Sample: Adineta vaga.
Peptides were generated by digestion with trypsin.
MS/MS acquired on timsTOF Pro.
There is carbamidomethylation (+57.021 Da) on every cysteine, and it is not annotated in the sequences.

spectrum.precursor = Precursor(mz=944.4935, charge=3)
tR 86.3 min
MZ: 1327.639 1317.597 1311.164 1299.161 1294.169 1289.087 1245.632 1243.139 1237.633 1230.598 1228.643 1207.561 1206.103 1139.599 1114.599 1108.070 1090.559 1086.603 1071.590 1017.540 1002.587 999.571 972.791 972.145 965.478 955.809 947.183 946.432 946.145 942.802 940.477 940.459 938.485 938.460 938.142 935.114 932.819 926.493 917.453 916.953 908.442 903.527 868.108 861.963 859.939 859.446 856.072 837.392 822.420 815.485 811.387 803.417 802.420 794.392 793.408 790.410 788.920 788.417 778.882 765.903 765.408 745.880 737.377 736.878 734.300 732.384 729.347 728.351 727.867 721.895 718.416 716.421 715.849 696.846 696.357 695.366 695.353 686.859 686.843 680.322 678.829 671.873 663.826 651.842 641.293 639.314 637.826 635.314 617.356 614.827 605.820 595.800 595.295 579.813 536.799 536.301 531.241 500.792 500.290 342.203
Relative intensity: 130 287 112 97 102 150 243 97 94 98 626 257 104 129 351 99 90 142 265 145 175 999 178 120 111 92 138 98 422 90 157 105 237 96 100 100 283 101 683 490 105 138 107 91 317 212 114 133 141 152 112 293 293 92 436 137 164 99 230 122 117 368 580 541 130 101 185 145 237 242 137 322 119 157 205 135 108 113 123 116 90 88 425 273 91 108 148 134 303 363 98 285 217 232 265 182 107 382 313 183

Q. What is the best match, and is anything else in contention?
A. IVEPDVHNLGDISTLNDPSVVDELIK (0.99)

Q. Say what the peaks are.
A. 342.203 b3, 500.290 y9(2+), 500.792 y9(2+) 13C, 595.295 b11(2+), 595.800 b11(2+) 13C, 605.820 y11-H2O(2+), 614.827 y11(2+), 617.356 y5, 651.842 b12(2+), 686.843 b13-NH3(2+), 695.353 b13(2+), 716.421 y6, 721.895 y13(2+), 736.878 b14-H2O(2+), 737.377 b14-H2O(2+) 13C, 745.880 b14(2+), 765.408 y14(2+), 765.903 y14(2+) 13C, 790.410 b7, 793.408 b15-H2O(2+), 802.420 b15(2+), 815.485 y7, 859.446 b16(2+), 908.442 b17-NH3(2+), 916.953 b17(2+), 917.453 b17(2+) 13C, 938.485 prec-H2O(3+), 965.478 b18(2+), 999.571 y9, 1017.540 b9, 1108.070 b21(2+), 1114.599 y10, 1139.599 y21(2+), 1228.643 y11, 1245.632 y23(2+)

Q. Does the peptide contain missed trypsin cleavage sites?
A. The peptide contains none.

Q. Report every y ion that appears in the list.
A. y5, y6, y7, y9, y10, y11, y13, y14, y21 and y23.